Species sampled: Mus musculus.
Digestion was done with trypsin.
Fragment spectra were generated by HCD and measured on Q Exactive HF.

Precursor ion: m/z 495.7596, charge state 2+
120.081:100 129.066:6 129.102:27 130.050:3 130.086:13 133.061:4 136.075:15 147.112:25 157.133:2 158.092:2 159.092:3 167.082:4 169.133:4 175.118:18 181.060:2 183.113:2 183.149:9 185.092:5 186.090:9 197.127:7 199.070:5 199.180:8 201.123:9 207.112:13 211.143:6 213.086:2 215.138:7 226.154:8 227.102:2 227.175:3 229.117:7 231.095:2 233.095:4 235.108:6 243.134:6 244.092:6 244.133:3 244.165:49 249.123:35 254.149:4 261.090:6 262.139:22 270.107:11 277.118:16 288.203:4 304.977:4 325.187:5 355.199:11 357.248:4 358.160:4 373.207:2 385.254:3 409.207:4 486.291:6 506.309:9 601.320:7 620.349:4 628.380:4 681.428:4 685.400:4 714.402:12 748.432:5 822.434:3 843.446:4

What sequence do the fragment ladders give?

The precursor appears at m/z 495.7596 with charge 2+; its neutral mass is 989.505 Da.

y series, C-terminal residue first, counted from water plus a proton (19.018):
y1 147.112: +128.094 = K
y2 244.165: +97.053 = P
y3 373.207: +129.042 = E
y4 486.291: +113.084 = L/I
y5 601.320: +115.029 = D
y6 714.402: +113.082 = L/I
y7 843.446: +129.044 = E
Gap between the last y ion and the whole peptide (MH+): 147.07 = F

Matched to FELDIEPK, 989.507 Da calc. Note that the steps do not separate L from I.

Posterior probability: 0.99
Fragment ions:
120.081,immonium F
129.102,y1-H2O
130.086,y1-NH3
147.112,y1
201.123,int LD-CO
215.138,int EL-CO
226.154,y2-H2O
227.102,int EP
229.117,int LD
243.134,int EL
244.165,y2
249.123,a2
277.118,b2
355.199,y3-H2O
358.160,int ELD
373.207,y3
486.291,y4
601.320,y5
714.402,y6
843.446,y7